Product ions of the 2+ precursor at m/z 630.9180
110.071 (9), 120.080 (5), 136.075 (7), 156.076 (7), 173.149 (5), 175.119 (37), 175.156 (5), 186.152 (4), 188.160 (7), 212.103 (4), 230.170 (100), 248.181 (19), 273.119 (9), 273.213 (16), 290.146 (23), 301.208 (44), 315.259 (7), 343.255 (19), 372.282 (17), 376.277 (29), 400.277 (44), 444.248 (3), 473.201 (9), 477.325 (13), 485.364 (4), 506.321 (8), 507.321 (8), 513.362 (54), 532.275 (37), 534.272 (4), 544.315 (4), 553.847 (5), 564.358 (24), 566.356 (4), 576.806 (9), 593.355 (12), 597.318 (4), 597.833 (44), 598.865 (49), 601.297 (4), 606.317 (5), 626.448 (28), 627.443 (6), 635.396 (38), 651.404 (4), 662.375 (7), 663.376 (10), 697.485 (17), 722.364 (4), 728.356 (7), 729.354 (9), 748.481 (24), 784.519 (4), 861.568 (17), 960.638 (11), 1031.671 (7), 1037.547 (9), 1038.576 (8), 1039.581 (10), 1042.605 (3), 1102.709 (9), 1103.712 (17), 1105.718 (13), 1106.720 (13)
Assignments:
mz,ion
376.277,y1
477.325,y2
564.358,y3
635.396,y4
748.481,y5
861.568,y6
960.638,y7
301.208,b1
400.277,b2
513.362,b3
626.448,b4
697.485,b5
784.519,b6
273.213,a1
372.282,a2
485.364,a3
230.170,intact tag
Possible sequences:
#1 (+229.16)-AVLIASTK(+229.16), probability 0.99
Modified residues: a TMT 6/10/11-plex tag on the N-terminus and a TMT 6/10/11-plex tag on K8
Monoisotopic mass: 1259.8219 Da
Precursor mass error: -0.3 ppm
Matched intensity: 49%
Cleavages seen: 7 of 7
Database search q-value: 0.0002
Protein match: [F-actin]-monooxygenase MICAL3 (Mical3, Q8CJ19)
Species: Mus musculus
Observed mass: 1259.821 Da

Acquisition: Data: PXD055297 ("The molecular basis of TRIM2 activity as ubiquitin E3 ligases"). The study covers Homo sapiens and Mus musculus. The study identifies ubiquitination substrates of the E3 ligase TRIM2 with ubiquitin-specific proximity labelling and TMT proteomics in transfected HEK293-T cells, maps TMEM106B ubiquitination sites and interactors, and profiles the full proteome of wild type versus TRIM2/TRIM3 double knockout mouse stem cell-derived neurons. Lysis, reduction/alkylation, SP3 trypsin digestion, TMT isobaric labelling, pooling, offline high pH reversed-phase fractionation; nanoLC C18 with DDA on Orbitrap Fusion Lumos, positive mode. Recorded for this sample: method: TMT isobaric labelling, high pH reversed-phase fractionation, nanoLC-MS/MS DDA; fraction: fraction 7. Digestion protease: trypsin. Fragmentation = HCD.